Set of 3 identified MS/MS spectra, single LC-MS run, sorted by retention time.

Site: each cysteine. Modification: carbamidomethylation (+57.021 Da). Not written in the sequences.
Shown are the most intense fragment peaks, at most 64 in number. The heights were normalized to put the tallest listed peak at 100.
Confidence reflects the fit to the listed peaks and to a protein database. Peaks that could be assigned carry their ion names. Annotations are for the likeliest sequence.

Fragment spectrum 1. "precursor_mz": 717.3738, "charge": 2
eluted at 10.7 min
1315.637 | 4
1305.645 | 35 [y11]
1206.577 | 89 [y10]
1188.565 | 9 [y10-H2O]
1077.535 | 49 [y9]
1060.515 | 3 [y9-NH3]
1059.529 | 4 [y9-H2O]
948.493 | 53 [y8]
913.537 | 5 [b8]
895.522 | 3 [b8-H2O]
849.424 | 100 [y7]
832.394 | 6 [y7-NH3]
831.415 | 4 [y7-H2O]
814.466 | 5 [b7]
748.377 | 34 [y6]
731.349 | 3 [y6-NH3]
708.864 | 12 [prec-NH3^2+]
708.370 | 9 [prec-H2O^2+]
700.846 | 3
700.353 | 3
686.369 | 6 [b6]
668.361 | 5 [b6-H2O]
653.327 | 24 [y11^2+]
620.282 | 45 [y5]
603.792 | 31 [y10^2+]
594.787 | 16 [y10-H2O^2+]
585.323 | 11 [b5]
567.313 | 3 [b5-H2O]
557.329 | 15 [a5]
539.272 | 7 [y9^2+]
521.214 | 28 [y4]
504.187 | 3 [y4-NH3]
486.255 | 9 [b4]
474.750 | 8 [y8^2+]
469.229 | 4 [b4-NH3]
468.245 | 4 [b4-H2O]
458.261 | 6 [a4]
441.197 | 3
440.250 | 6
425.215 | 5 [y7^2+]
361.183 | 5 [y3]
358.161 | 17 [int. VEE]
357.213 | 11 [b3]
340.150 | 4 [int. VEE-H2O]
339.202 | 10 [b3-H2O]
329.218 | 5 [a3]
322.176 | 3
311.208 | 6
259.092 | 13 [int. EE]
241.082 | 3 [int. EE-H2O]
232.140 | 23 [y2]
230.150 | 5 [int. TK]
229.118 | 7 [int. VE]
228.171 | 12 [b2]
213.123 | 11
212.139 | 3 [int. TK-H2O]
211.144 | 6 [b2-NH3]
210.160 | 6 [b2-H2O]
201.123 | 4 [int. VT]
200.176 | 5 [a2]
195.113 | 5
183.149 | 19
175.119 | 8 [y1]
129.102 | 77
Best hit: KVEEVTKVCEGR
Certainty: 0.99
Not ruled out: -
Protein: Nuclear pore glycoprotein p62 (NUP62, P37198); Neutral mass: 1432.733 Da

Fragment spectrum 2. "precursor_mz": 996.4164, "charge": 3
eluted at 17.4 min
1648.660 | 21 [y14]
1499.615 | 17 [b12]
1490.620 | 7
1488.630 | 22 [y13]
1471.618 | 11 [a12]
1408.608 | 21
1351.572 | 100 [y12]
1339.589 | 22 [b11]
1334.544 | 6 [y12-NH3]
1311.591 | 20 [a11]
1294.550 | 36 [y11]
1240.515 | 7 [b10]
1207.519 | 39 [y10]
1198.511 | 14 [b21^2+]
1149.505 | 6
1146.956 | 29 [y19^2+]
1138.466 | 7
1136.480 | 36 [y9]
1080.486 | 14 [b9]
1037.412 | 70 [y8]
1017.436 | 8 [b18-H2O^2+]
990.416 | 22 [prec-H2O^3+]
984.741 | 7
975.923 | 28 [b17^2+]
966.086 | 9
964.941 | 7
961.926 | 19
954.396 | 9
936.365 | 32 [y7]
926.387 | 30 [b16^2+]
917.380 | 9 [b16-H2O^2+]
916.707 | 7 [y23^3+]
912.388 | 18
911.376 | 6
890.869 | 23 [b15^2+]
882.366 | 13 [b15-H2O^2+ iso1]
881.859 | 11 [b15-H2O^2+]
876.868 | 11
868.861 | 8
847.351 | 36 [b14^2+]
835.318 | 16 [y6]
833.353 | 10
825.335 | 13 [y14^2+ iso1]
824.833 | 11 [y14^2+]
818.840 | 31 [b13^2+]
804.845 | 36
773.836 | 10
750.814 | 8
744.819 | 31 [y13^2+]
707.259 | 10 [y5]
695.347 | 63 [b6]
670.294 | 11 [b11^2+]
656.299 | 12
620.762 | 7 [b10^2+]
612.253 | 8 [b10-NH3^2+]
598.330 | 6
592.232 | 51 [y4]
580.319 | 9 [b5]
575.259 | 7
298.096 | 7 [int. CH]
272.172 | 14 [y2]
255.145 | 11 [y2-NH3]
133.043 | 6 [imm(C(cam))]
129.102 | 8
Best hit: [Gln->pyro-Glu]-QKSPRDPCQCVCHGSAVTTQDCCPR
Certainty: 0.99
Not ruled out: -
Protein: Perforin-1 (PRF1, P14222); Neutral mass: 2986.227 Da

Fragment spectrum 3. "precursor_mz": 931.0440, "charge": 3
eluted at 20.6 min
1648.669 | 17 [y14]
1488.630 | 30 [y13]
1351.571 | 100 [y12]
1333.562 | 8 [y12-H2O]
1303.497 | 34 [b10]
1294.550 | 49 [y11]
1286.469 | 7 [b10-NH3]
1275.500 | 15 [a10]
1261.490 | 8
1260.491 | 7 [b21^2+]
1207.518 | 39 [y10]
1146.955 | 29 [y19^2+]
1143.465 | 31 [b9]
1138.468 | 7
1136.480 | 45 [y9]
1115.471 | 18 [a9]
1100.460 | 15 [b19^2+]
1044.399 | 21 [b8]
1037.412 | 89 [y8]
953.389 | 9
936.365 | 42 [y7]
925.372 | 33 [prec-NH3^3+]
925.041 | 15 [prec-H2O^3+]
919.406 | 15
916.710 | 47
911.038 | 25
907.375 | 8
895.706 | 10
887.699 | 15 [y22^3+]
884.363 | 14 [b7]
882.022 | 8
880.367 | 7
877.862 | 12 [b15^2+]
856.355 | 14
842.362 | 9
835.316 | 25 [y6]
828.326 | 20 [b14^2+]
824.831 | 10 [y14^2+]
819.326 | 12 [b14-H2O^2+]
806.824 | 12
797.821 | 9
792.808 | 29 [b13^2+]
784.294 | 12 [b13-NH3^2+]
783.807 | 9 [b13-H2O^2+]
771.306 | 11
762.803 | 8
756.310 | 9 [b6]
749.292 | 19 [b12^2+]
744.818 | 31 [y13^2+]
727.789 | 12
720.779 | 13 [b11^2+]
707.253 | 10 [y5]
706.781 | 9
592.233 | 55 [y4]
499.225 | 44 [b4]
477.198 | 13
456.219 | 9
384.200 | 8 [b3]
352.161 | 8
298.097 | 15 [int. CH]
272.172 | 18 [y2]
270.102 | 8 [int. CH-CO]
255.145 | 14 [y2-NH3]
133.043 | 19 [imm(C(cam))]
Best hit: [Carbamyl]-SPRDPCQCVCHGSAVTTQDCCPR
Certainty: 0.99
Not ruled out: -
Protein: Perforin-1 (PRF1, P14222); Neutral mass: 2790.110 Da

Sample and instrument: This one is from Homo sapiens. Sample conditions: clinical group: histologically normal; time: adult; material: natural killer cells; extract: basic reversed-phase peptide fractionation; method: basic reversed-phase fractionation, LTQ Orbitrap Elite; fraction: 16. Proteins were proteolysed with trypsin. Ions fragmented via HCD.